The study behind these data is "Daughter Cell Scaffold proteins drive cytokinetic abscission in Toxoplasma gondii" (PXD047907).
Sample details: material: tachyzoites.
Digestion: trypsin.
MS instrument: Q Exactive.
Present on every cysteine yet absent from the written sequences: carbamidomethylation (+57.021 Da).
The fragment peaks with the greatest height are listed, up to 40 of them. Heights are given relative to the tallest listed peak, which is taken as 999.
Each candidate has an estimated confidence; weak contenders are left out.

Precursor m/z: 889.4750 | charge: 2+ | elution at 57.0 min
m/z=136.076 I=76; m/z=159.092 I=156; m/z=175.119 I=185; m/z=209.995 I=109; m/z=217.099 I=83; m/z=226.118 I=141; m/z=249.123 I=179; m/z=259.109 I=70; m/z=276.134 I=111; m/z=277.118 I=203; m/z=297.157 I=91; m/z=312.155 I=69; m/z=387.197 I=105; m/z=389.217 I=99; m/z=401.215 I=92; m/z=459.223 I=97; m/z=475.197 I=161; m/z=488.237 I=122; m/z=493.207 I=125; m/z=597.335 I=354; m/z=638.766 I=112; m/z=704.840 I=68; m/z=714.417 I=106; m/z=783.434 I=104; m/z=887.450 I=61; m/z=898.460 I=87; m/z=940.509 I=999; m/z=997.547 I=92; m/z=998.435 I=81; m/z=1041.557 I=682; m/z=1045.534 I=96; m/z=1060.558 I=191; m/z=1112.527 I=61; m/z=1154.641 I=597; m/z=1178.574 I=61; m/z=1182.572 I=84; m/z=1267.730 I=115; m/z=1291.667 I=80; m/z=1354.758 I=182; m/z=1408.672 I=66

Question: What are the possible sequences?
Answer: EFFSLLTPELLSPER - 99%

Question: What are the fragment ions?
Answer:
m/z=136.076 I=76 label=?; m/z=159.092 I=156 label=?; m/z=175.119 I=185 label=y1; m/z=209.995 I=109 label=?; m/z=217.099 I=83 label=?; m/z=226.118 I=141 label=?; m/z=249.123 I=179 label=a2; m/z=259.109 I=70 label=b2-H2O; m/z=276.134 I=111 label=?; m/z=277.118 I=203 label=b2; m/z=297.157 I=91 label=?; m/z=312.155 I=69 label=?; m/z=387.197 I=105 label=?; m/z=389.217 I=99 label=?; m/z=401.215 I=92 label=y3; m/z=459.223 I=97 label=?; m/z=475.197 I=161 label=?; m/z=488.237 I=122 label=?; m/z=493.207 I=125 label=b4-H2O; m/z=597.335 I=354 label=?; m/z=638.766 I=112 label=?; m/z=704.840 I=68 label=?; m/z=714.417 I=106 label=y6; m/z=783.434 I=104 label=?; m/z=887.450 I=61 label=?; m/z=898.460 I=87 label=?; m/z=940.509 I=999 label=y8; m/z=997.547 I=92 label=?; m/z=998.435 I=81 label=?; m/z=1041.557 I=682 label=y9; m/z=1045.534 I=96 label=?; m/z=1060.558 I=191 label=?; m/z=1112.527 I=61 label=?; m/z=1154.641 I=597 label=y10; m/z=1178.574 I=61 label=?; m/z=1182.572 I=84 label=?; m/z=1267.730 I=115 label=y11; m/z=1291.667 I=80 label=?; m/z=1354.758 I=182 label=y12; m/z=1408.672 I=66 label=?
Probably mixed in: ASWYGTDRPSLFELFDSVPLPDR (3+, m/z 890.11): y3 387.197, y5 597.335, y7 783.434, y8 898.460, y9 1045.534